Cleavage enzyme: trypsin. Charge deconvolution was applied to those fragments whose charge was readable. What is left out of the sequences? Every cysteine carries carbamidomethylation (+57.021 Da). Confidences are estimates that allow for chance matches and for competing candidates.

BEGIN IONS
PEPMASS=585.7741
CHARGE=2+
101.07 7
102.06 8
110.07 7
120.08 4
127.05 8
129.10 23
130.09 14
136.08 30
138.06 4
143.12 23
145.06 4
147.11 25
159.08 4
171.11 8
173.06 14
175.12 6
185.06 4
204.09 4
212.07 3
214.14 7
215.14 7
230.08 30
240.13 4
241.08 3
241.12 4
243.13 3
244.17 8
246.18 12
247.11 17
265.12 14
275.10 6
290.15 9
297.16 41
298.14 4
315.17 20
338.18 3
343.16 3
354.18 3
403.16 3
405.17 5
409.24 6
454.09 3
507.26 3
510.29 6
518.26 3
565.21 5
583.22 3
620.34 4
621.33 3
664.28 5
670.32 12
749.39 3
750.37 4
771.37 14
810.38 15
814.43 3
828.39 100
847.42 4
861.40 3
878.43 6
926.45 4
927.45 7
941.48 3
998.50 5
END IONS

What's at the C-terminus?
Lysine (K).

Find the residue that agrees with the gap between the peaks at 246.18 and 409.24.
Peak-to-peak difference 163.06; matches tyrosine (Y), residue mass 163.06.

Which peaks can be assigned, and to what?
129.10,y1-H2O
130.09,y1-NH3
136.08,imm. Y
143.12,internal GL-CO
145.06,a2
147.11,y1
159.08,internal GT
171.11,internal GL
173.06,b2
212.07,b3-H2O
230.08,b3
246.18,y2
247.11,internal TY-H2O
265.12,internal TY
315.17,a4
343.16,b4
409.24,y3
510.29,y4
670.32,y5
771.37,y6
810.38,y7-H2O
828.39,y7
941.48,y8
998.50,y9

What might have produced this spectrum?
GDGLGTCTYVK
Match confidence: 0.99
Could also be: none